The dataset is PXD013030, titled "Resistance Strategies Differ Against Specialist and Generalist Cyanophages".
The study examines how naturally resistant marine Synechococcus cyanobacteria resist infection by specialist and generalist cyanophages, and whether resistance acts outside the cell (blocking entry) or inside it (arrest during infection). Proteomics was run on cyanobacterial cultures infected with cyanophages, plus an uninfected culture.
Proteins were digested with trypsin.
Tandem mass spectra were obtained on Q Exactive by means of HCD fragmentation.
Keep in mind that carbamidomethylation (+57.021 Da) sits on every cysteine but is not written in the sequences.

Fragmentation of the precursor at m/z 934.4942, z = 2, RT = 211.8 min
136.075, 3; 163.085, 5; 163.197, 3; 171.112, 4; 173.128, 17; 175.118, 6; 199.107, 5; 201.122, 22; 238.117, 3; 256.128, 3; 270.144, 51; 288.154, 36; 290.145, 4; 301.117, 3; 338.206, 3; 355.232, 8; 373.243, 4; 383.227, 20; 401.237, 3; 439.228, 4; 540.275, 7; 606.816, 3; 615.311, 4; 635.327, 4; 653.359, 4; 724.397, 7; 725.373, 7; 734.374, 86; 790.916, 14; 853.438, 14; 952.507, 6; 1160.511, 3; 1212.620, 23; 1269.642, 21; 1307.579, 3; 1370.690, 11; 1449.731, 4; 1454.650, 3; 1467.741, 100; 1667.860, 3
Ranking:
1. SLSLPTGPYVEALTYTR 0.99
Modified residues: none | Calculated mass: 1866.9727 Da | Error: +0.6 ppm | Matched intensity: 94% | Bonds covered: 13 of 16 | Observed mass: 1866.974 Da | Stretches of unproven order: S1-L2, P8-Y9, Y15-T16
Peak identities:
136.075, 3 (imm Y); 163.085, 5 (n/a); 163.197, 3 (n/a); 171.112, 4 (internal PT-CO); 173.128, 17 (a2); 175.118, 6 (y1); 199.107, 5 (internal PT); 201.122, 22 (b2); 238.117, 3 (internal PTG-H2O); 256.128, 3 (internal PTG); 270.144, 51 (b3-H2O); 288.154, 36 (b3); 290.145, 4 (n/a); 301.117, 3 (n/a); 338.206, 3 (n/a); 355.232, 8 (n/a); 373.243, 4 (a4); 383.227, 20 (b4-H2O); 401.237, 3 (b4); 439.228, 4 (y3); 540.275, 7 (y4); 606.816, 3 (y10++); 615.311, 4 (internal PTGPYV); 635.327, 4 (y11++); 653.359, 4 (y5); 724.397, 7 (y6); 725.373, 7 (y13-H2O++); 734.374, 86 (y13++); 790.916, 14 (y14++); 853.438, 14 (y7); 952.507, 6 (y8); 1160.511, 3 (n/a); 1212.620, 23 (y10); 1269.642, 21 (y11); 1307.579, 3 (n/a); 1370.690, 11 (y12); 1449.731, 4 (y13-H2O); 1454.650, 3 (n/a); 1467.741, 100 (y13); 1667.860, 3 (y15)